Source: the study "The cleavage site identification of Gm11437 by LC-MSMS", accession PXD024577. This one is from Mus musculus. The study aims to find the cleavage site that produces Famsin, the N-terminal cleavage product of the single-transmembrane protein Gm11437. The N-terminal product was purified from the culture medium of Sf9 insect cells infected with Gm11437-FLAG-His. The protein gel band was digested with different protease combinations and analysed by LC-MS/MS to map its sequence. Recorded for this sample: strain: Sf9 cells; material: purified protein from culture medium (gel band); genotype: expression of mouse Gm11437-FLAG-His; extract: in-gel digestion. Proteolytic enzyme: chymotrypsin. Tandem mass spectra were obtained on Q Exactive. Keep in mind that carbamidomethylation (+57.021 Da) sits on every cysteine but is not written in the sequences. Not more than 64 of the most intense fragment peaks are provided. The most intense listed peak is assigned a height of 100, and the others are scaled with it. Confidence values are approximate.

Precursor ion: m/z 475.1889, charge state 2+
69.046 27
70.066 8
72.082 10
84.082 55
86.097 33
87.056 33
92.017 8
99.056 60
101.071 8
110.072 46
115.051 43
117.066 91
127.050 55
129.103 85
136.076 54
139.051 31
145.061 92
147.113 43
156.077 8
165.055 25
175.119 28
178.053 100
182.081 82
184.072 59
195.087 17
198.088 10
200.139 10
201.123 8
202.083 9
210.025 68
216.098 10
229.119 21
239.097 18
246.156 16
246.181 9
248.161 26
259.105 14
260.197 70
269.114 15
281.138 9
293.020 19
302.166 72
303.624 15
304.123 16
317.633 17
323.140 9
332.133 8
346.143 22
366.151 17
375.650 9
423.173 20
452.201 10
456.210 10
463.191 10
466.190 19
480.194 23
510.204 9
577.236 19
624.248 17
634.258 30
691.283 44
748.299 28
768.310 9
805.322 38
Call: GSGGGGGGHGSY
Est. probability: 90%
Molecular formula: C37H52N14O16
Monoisotopic mass: 948.3686 Da
Explained intensity: 47%
Bonds covered: 9 of 11
Protein's organism: Homo sapiens
Peak labels: {"y(1)+": 182.081, "y(2)+": 269.114, "y(4)+": 463.191, "y(6)+": 577.236, "y(7)+": 634.258, "y(7)++": 317.633, "y(8)+": 691.283, "y(8)++": 346.143, "y(9)+": 748.299, "y(10)+": 805.322, "b(2)+": 145.061, "b(3)+": 202.083, "b(4)+": 259.105, "b(9)+": 624.248, "b(11)+": 768.310, "b(2)-H2O+": 127.050, "b(3)-H2O+": 184.072, "b(9)-H2O++": 303.624, "b(10)-H2O++": 332.133, "b(11)-H2O++": 375.650, "a(2)+": 117.066, "parent-H2O++": 466.190, "internal GG-CO": 87.056, "internal GG": 115.051, "internal GH": 195.087, "Imm-H": 110.072, "Imm-Y": 136.076}